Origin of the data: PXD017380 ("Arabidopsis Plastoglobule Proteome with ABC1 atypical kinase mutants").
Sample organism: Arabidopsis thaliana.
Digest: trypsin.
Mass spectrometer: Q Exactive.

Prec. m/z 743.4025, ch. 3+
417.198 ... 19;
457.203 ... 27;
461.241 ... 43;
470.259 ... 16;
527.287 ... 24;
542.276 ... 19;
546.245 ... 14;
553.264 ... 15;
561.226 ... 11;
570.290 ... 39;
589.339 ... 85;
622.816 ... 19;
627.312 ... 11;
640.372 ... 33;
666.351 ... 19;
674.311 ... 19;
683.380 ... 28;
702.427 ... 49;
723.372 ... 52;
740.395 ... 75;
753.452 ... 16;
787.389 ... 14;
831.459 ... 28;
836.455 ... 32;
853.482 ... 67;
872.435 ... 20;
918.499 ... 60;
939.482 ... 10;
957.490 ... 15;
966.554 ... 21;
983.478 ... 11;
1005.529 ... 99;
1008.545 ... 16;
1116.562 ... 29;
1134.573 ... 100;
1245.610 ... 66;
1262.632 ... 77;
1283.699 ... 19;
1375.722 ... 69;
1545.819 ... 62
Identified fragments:
y10: 1134.573
y9: 1005.529
y5: 589.339
y11: 1262.632
b8: 740.395
y12: 1375.722
b9: 853.482
y11-NH3: 1245.610
y14: 1545.819
y8: 918.499
b8-NH3: 723.372
y6: 702.427
y4: 461.241
b6: 570.290
b9-NH3: 836.455
y10-H2O: 1116.562
y7: 831.459
b7: 683.380
b5: 457.203
b10: 966.554
y11-H2O 2+: 622.816
b7-NH3: 666.351
internal SSEI: 417.198
b6-NH3: 553.264
Sequence: NVAGDIIGIIQESSEIKPTPF (99%)
PTMs: none; Chemical formula: C100H162N24O33; Explained intensity: 82%; Backbone bonds with an ion: 13 of 20; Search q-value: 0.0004; Precursor neutral mass: 2227.186 Da; Specificity: one end was not made by the enzyme; Residues whose order the peaks leave open: N1-D5, P18-F21